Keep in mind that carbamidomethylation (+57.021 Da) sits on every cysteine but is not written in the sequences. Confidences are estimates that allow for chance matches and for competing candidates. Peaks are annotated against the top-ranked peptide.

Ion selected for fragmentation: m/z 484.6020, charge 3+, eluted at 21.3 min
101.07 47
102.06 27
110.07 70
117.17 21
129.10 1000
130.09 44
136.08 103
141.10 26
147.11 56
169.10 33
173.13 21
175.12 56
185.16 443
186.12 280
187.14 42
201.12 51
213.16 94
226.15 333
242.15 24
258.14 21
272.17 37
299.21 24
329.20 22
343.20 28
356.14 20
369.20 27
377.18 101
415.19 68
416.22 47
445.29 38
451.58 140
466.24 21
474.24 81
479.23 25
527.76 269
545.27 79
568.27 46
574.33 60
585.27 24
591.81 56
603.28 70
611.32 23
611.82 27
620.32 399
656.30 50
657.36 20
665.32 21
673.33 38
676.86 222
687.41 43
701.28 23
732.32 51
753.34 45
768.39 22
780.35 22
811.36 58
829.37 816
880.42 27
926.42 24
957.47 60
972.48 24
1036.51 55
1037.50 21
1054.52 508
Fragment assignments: y1 at 147.11, y3 at 343.20, y4 at 474.24, y5 at 603.28, y6 at 732.32, y7 at 829.37, y7^2+ at 415.19, y8 at 957.47, y8^2+ at 479.23, y9 at 1054.52, y9^2+ at 527.76, y10^2+ at 591.81, y11^2+ at 620.32, y12^2+ at 676.86, y12^3+ at 451.58, b2 at 213.16, y1-H2O at 129.10, y1-NH3 at 130.09, y5-H2O at 585.27, y7-H2O at 811.36, y9-H2O at 1036.51, y9-NH3 at 1037.50, y11-H2O^2+ at 611.32, a2 at 185.16, internal-GK at 186.12, internal-KP at 226.15, internal-LGK at 299.21, internal-PEE at 356.14, immonium E at 102.06, y11-H2O^2+ isotope at 611.82
Likeliest peptide: VLGKPKPEEMN(-nh3)VK [70%]

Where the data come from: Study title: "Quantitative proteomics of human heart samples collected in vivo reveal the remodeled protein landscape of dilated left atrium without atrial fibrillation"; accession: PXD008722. The biological material was derived from Homo sapiens. Sample details: material: right atrium biopsy; clinical group: mitral valve regurgitation; fraction: 9. Digestion of the proteins employed trypsin. How were the spectra acquired? On Q Exactive, using HCD.